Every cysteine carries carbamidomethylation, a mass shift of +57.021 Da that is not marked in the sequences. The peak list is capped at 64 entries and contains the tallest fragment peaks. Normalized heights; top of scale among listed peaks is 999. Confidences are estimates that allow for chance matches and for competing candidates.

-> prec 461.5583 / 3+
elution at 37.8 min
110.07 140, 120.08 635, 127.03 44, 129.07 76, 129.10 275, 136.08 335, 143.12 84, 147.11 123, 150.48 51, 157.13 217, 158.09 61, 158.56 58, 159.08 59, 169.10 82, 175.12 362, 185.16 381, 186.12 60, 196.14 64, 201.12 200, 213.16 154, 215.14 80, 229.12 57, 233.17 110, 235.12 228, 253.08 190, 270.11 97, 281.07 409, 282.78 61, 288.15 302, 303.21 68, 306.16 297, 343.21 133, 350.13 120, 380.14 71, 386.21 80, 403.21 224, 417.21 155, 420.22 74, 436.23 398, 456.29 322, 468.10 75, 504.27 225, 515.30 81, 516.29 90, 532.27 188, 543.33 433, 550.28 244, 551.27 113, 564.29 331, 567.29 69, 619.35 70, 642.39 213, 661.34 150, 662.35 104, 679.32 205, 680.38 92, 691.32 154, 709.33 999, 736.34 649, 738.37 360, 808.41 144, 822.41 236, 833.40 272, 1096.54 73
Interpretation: HPAPFPGDFQNR
Estimated confidence: 95%
Modified residues: none | Molecular formula: C63H87N19O17 | Monoisotopic mass: 1381.6527 Da | Mass error: +0.2 ppm | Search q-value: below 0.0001 | Order not fixed by the main ion series: H1-P2, F9-N11
Peak labels: 736.34 is y6, 120.08 is F immonium, 175.12 is y1, 564.29 is y4, 288.15 is b3-H2O, 306.16 is b3, 833.40 is y7, 550.28 is b5, 235.12 is b2, 403.21 is b4, 679.32 is y5, 532.27 is b5-H2O, 417.21 is y7²⁺, 110.07 is H immonium, 270.11 is internal PGD, 158.09 is y1-NH3

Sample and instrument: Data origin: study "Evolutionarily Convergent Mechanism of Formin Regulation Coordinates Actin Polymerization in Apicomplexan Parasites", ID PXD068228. The sample is from Toxoplasma gondii ME49. The study asks how formin 1 (FRM1) in Toxoplasma gondii is positioned at the parasite apex and regulated during the switch from intracellular replication to motility. Proteins bound to beads, likely co-purifying with FRM1, were identified by mass spectrometry; this revealed a complex with a protein methyltransferase. Sample conditions: strain: ME49; extract: in-gel tryptic digest. Cleaved with trypsin. The measurements were made on Orbitrap Eclipse.